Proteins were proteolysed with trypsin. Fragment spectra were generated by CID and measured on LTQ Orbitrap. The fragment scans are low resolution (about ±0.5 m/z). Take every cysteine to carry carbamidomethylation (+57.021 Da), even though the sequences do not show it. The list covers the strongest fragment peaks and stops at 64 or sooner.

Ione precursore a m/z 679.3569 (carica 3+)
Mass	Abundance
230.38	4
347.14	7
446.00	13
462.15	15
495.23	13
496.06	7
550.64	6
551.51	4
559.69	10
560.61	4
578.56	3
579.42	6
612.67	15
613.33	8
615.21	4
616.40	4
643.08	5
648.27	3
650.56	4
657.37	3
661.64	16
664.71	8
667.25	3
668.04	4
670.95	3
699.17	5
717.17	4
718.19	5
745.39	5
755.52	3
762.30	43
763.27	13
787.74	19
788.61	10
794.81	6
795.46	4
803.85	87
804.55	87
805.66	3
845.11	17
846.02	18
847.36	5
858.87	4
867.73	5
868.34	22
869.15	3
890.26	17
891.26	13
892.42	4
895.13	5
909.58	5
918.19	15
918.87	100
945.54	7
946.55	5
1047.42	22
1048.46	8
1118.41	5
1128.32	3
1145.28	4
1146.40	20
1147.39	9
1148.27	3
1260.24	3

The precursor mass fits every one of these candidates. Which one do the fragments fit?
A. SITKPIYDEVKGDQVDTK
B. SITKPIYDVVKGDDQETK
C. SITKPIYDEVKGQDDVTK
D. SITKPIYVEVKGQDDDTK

C fits best. The matched b and y ions number 17 for A, 9 for B, 19 for C and 7 for D.

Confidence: high
Peak assignments:
y3: 347.14
y8 2+: 446.00
y4: 462.15
y9 2+: 495.23
y10 2+: 559.69
y16 3+: 612.67
y13 2+: 755.52
y7: 762.30
y7 13C: 763.27
b14 2+: 787.74
y14 2+: 803.85
b15 2+: 845.11
y15 2+: 868.34
y8: 890.26
y8 13C: 891.26
b16 2+: 895.13
y16 2+: 918.87
b17 2+: 945.54
b9: 1047.42
b9 13C: 1048.46
y10: 1118.41
b10: 1146.40
b10 13C: 1147.39